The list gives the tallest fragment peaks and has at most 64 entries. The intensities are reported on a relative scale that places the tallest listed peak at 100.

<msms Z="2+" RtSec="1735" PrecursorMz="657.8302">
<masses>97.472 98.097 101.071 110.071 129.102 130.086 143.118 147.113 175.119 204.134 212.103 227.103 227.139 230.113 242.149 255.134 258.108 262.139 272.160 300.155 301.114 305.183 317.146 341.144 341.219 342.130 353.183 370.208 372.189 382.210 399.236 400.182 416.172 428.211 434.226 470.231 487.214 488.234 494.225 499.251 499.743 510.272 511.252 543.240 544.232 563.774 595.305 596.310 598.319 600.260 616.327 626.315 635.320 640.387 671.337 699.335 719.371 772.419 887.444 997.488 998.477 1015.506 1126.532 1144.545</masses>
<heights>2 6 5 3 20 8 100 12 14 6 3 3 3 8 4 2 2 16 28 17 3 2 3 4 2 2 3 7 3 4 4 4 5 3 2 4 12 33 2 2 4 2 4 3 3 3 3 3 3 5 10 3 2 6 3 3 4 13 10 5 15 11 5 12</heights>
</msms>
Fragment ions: a1 = 143.12, y4 = 488.23, a2 = 272.16, y1-H2O = 129.10, b2 = 300.16, y2 = 262.14, y9-NH3 = 998.48, y7 = 772.42, y1 = 147.11, y10 = 1144.55, y9 = 1015.51, y8 = 887.44, y5 = 616.33, y1-NH3 = 130.09, EQ-CO internal = 230.11, y9-H2O = 997.49, y10-H2O = 1126.53, b5 = 600.26, immonium Q = 101.07, QDGV internal = 400.18, y9-NH3++ = 499.74, b3 = 428.21, QDG internal = 301.11, PE internal = 227.10, b4 = 543.24, y5-H2O = 598.32, a6 = 671.34, y10-H2O++ = 563.77, b6 = 699.34, y9-H2O++ = 499.25, EQ internal = 258.11, PED internal = 342.13
Top candidate: [+57.0215]-IEQDGVKPEDK
Posterior probability: 85%
Could also be: none in contention
PTMs: carbamidomethylation on the N-terminus; Formula: C55H91N15O22; Error: -0.4 ppm; Bond coverage: 9 of 10; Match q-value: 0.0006; From protein: Neuromodulin (Gap43, P06837); Measured neutral mass: 1313.646 Da; Order taken from the database: P8-E9

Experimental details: Sample: Mus musculus. Sample details: genotype: wild type. The digesting enzyme was trypsin. Acquisition details: instrument Q Exactive Plus, fragmentation HCD.